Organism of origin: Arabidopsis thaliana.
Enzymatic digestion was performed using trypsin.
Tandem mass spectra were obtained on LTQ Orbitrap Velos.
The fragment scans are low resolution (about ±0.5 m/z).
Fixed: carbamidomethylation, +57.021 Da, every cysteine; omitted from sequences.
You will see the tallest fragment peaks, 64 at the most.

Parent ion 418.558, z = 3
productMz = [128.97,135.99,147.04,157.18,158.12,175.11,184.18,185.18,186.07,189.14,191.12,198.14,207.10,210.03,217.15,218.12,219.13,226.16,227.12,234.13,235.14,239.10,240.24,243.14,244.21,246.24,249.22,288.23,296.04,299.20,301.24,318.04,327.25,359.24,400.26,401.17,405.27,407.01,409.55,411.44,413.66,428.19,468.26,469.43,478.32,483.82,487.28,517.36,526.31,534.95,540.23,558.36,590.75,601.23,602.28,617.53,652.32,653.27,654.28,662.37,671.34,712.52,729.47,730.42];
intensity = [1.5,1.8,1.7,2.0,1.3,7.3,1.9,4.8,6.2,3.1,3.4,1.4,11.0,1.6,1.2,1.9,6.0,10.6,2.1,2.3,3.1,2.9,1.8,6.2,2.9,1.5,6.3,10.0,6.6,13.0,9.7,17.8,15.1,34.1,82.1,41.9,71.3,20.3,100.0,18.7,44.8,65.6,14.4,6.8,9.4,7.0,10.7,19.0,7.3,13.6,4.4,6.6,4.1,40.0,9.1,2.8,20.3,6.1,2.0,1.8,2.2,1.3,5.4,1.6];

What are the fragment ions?
mz,ion
175.11,y1 +R
288.23,y2 +L
359.24,y3 +A
487.28,y4 +Q
601.23,y5 +N
301.24,y5(2+)
729.47,y6 +Q
413.66,y7(2+) +P
478.32,y8(2+) +E
534.95,y9(2+) +L
186.07,b2 +AN
299.20,b3 +L
428.19,b4 +E
327.25,b6(2+) +PQ
483.82,b9(2+) +NQA
540.23,b10(2+) +L
602.28,y5 13C
730.42,y6 13C

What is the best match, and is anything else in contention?
ANLEPQNQALR (99%)